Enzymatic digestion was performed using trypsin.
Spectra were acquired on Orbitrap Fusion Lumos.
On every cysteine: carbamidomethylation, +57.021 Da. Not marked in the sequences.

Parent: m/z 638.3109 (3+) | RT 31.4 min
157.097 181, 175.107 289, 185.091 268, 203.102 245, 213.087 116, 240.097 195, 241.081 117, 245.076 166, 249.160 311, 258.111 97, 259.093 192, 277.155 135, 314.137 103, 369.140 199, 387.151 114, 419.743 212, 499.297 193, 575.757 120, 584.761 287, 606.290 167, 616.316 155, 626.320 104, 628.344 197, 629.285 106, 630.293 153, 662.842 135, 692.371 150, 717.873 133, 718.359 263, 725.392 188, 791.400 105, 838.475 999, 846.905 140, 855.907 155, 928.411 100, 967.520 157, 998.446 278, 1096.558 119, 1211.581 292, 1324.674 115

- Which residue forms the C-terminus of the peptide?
  K, lysine.

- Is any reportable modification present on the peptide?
  No.

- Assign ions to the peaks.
  a2 at 175.107; b2-H2O at 185.091; b2 at 203.102; internal EE-H2O at 241.081; internal DE at 245.076; internal EE at 259.093; b3-H2O at 314.137; internal EEQ-H2O at 369.140; internal EEQ at 387.151; y7 2+ at 419.743; y4 at 499.297; y10 2+ at 606.290; y5 at 628.344; y11 2+ at 662.842; internal PLESHK at 692.371; y12-H2O 2+ at 717.873; y12-NH3 2+ at 718.359; y13 2+ at 791.400; y7 at 838.475; y14-H2O 2+ at 846.905; y14 2+ at 855.907; y8 at 967.520; y9 at 1096.558; y10 at 1211.581; y11 at 1324.674

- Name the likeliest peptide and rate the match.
  TTEEQLDEEPLESHKK
Estimated confidence: 99%
Close rivals: none

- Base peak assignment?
  At m/z 838.475: y7, corresponding to the last 7 residues (PLESHKK), charge 1+.

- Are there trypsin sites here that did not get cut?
  The chain stayed uncut after K15, which makes 1.

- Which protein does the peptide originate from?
  A-kinase anchor protein 2 isoform X1 (PALM2AKAP2, A0A6J2ER40), residues 712 to 727.

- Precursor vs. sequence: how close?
  A theoretical m/z of 638.3093 puts the error at +2.5 ppm.